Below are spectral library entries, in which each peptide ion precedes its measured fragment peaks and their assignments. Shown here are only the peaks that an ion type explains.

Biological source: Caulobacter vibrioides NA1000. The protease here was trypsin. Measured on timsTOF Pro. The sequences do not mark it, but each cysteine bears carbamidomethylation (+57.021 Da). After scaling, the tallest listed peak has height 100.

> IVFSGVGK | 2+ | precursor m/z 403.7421
235.105 21 int(FS)
292.132 17 int(FSG)
360.227 100 b3
429.248 21 b4-H2O
447.254 34 b4
576.307 11 y6-H2O
594.330 98 y6
693.402 49 y7
P(correct): 0.99

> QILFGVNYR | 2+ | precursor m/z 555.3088
224.140 2 b2-H2O
242.147 6 b2
304.163 3 int(FGV)
337.227 3 b3-H2O
338.179 4 y2
355.233 6 b3
434.732 3 y7^2+
452.223 15 y3
534.263 2 y4-NH3
542.294 2 b5-NH3
551.292 9 y4
591.293 3 y5-NH3
608.314 73 y5
640.389 2 b6-H2O
738.357 3 y6-NH3
755.383 78 y6
868.469 100 y7
981.551 8 y8
P(correct): 0.99

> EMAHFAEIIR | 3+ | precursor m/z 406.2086
209.103 10 int(AH)
243.078 6 b2-H2O
285.135 6 int(HF)
288.202 55 y2
340.142 14 int(MAH)
348.156 9 int(FAE)
384.262 9 y3-NH3
401.285 69 y3
451.177 100 b4-H2O
485.209 6 int(HFAE)
512.319 10 y4-H2O
530.331 68 y4
583.351 11 y5-H2O
598.243 51 b5-H2O
669.277 31 b6-H2O
748.431 47 y6
P(correct): 0.99